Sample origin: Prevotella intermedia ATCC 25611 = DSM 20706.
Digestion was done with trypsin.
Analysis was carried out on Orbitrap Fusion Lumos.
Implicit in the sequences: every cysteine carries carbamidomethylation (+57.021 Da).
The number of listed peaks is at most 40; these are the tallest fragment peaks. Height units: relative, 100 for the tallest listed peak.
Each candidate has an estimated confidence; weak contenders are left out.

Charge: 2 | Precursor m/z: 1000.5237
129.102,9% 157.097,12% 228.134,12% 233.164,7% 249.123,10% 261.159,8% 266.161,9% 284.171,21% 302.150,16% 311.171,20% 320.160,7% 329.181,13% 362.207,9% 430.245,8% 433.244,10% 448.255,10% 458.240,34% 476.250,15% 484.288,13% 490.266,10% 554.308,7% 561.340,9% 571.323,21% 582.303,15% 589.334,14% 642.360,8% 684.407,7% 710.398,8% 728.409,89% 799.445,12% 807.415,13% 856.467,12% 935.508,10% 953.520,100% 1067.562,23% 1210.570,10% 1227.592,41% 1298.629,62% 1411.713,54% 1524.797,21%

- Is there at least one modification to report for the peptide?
  No modification to report.

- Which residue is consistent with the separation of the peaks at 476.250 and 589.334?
  The gap equals 113.084 and corresponds to leucine or isoleucine (L/I), which has a residue mass of 113.084.

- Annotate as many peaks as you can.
  - y2, 284.171
- y4, 484.288
- y6, 728.409
- y7, 799.445
- y8, 856.467
- y9, 953.520
- y10, 1067.562
- y11, 1227.592
- y12, 1298.629
- y13, 1411.713
- y14, 1524.797
- b2, 157.097
- b3, 228.134
- b4, 329.181
- b5, 476.250
- b6, 589.334
- y2-H2O, 266.161
- y6-H2O, 710.398
- y9-H2O, 935.508
- y11-NH3, 1210.570
- b4-H2O, 311.171
- b5-H2O, 458.240
- b6-H2O, 571.323
- b7-H2O, 684.407
- a2, 129.102
- a5, 448.255
- a6, 561.340
- internal-FI-CO, 233.164
- internal-TF, 249.123
- internal-FI, 261.159
- internal-ATF-H2O, 302.150
- internal-ATF, 320.160
- internal-TFI, 362.207
- internal-ATFI, 433.244
- internal-PFSLH, 582.303

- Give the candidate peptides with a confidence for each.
  1) GVATFILACNPGAPFSLHK - very high

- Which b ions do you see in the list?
  b2, b3, b4, b5 and b6.

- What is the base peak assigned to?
  m/z 953.520 is labelled y9, which refers to the last 9 residues (PGAPFSLHK), charge 1+.

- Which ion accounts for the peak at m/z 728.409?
  That peak, m/z 728.409, is y6: the last 6 residues (PFSLHK), charge 1+.